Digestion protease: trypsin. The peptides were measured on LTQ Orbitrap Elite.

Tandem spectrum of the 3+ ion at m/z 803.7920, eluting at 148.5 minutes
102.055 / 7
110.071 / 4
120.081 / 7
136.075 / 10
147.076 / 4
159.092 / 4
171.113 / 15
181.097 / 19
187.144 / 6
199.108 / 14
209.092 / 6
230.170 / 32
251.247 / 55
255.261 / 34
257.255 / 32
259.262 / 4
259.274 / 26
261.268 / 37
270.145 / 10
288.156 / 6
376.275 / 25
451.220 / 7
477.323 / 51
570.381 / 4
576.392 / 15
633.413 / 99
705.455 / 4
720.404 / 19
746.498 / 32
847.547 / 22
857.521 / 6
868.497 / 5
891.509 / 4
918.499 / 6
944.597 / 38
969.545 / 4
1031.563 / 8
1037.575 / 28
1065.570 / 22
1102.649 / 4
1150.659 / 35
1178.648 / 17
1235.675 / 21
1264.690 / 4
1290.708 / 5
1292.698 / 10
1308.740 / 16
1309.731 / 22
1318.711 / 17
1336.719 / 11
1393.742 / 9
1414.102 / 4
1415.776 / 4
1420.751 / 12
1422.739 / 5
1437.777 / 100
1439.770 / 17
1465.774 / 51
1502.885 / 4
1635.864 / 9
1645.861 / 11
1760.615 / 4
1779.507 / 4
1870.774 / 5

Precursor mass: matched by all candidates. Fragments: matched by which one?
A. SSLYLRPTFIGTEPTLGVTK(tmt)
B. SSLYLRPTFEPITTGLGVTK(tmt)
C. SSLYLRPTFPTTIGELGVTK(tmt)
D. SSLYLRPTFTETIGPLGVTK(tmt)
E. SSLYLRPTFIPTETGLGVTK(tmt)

Answer A: SSLYLRPTFIGTEPTLGVTK(tmt). Matched fragment ions of the b and y series: 16 for A, 10 for B, 10 for C, 10 for D and 11 for E.

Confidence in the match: almost certain, 99%
Explained peaks: 376.28 y1 | 477.32 y2 | 576.39 y3 | 633.41 y4 | 746.50 y5 | 847.55 y6 | 944.60 y7 | 288.16 b3 | 451.22 b4 | 720.40 b6 | 918.50 b8 | 1065.57 b9 | 1178.65 b10 | 1235.68 b11 | 1336.72 b12 | 1465.77 b13 | 270.15 b3-H2O | 1318.71 b12-H2O | 1645.86 b15-H2O | 147.08 a2 | 1037.58 a9 | 1150.66 a10 | 1437.78 a13 | 171.11 IG internal | 181.10 PT-H2O internal | 199.11 PT internal | 102.06 imm E | 120.08 imm F | 136.08 imm Y | 230.17 intact tag